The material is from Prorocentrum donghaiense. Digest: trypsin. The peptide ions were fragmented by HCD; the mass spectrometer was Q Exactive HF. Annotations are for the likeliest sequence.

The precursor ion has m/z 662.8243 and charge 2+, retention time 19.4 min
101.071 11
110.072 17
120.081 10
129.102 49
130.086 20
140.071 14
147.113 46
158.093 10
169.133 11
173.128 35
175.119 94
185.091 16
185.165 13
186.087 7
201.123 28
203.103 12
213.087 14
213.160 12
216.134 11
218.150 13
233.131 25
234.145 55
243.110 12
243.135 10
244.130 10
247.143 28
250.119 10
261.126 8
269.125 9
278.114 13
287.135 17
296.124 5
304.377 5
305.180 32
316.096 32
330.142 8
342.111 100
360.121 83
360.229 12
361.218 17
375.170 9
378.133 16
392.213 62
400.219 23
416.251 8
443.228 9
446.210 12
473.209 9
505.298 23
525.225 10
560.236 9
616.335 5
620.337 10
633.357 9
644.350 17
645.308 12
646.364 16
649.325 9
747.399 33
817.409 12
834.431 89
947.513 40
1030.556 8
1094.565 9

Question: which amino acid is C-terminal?
It is lysine (K).

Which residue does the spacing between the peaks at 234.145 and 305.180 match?
The peaks are 71.035 apart, matching alanine (A) with residue mass 71.037.

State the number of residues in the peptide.
Its length is 12 residues.

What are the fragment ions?
y1+ +K 147.113; y2+ +S 234.145; y3+ +A 305.180; y4+ +S 392.213; y5+ +L 505.298; y6+ +Q 633.357; y7+ +N 747.399; y8+ +S 834.431; y9+ +L 947.513; b3+ +ETM[Oxidation] 378.133; y1-H2O+ 129.102; y1-NH3+ 130.086; y2-H2O+ 216.134; y6-NH3+ 616.335; y8-NH3+ 817.409; y10-CH4SO+ 1030.556; b2-H2O+ 213.087; b3-H2O+ 360.121; b4-H2O+ 473.209; b5-H2O+ 560.236; a2+ 203.103; internal-LS-CO 173.128; internal-LS 201.123; internal-M[Oxidation]L-CO 233.131; internal-NQ 243.110; internal-M[Oxidation]L 261.126; internal-SNQ 330.142; internal-QLSA 400.219; imm. Q 101.071

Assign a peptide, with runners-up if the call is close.
ETM[Oxidation]LSNQLSASK
Probability: 99%

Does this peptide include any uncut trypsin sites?
None were missed.

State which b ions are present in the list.
b3.

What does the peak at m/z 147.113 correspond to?
The annotation at m/z 147.113 is y1+, which stands for the last residue (K), charge 1+.

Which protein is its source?
Uncharacterized protein (PCOR1329_LOCUS30016, A0ABN9SJ92, Prorocentrum cordatum), residues 49 to 60.